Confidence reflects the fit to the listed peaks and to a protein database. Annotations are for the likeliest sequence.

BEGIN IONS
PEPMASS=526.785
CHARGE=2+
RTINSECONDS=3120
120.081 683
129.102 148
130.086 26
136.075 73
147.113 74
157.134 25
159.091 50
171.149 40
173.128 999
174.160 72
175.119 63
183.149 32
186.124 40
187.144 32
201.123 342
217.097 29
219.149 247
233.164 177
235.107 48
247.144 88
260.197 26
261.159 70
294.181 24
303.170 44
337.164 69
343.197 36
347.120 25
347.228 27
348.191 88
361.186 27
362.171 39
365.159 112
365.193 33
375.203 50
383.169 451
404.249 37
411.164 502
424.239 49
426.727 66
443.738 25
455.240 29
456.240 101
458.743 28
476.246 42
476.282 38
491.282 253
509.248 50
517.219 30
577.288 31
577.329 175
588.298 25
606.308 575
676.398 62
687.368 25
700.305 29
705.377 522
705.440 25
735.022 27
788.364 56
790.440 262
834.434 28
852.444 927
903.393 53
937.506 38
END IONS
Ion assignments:
147.113 → y1+
260.197 → y2+
347.228 → y3+
404.249 → y4+
491.282 → y5+
606.308 → y6+
705.377 → y7+
852.444 → y8+
426.727 → y8++
201.123 → b2+
348.191 → b3+
129.102 → y1-H2O+
130.086 → y1-NH3+
588.298 → y6-H2O+
687.368 → y7-H2O+
834.434 → y8-H2O+
173.128 → a2+
219.149 → int. FV-CO
233.164 → int. LF-CO
247.144 → int. FV
261.159 → int. LF
347.120 → int. DSGS
362.171 → int. FVD
120.081 → F immonium
Assignment: SLFVDSGSLK
Probability correct: 99%
Modifications: none
Elemental formula: C47H77N11O16
Monoisotopic mass: 1051.5550 Da
Explained intensity: 65%
Backbone bonds with an ion: 8 of 9
Taxon: Candida albicans
Precursor neutral mass: 1051.555 Da

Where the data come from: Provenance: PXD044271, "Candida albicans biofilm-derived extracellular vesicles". The biological source of the sample is Candida albicans. Sample conditions: strain: SC5314; material: biofilm-derived extracellular vesicles; medium: RPMI 1640 with HEPES; time: 48 h biofilm growth. Proteolysis: trypsin. Acquisition was done on Q Exactive HF.